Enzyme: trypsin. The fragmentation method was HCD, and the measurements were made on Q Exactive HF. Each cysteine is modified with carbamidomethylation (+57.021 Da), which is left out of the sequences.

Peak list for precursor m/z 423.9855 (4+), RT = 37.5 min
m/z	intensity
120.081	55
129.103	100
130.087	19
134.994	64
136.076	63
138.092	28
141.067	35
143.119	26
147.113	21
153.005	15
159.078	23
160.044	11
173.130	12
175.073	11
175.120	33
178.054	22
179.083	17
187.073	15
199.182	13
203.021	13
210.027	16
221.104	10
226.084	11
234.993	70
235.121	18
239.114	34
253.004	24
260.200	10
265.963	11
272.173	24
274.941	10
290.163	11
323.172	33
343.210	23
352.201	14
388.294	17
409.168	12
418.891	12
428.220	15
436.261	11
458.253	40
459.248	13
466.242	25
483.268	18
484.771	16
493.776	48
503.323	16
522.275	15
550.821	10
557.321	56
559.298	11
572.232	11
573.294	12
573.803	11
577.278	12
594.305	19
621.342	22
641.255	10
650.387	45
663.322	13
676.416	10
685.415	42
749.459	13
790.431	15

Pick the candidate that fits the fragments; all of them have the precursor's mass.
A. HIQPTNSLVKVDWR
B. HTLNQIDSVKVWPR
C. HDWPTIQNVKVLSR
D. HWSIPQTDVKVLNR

Candidate B. The b and y ions that match come to 2 for A, 12 for B, 1 for C and 1 for D.

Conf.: 0.99
Peaks accounted for:
175.12 y1+
272.17 y2+
458.25 y3+
557.32 y4+
685.42 y5+
343.21 y5++
436.26 y7++
493.78 y8++
239.11 b2+
352.20 b3+
466.24 b4+
594.31 b5+
484.77 y8-H2O++
221.10 b2-H2O+
577.28 b5-NH3+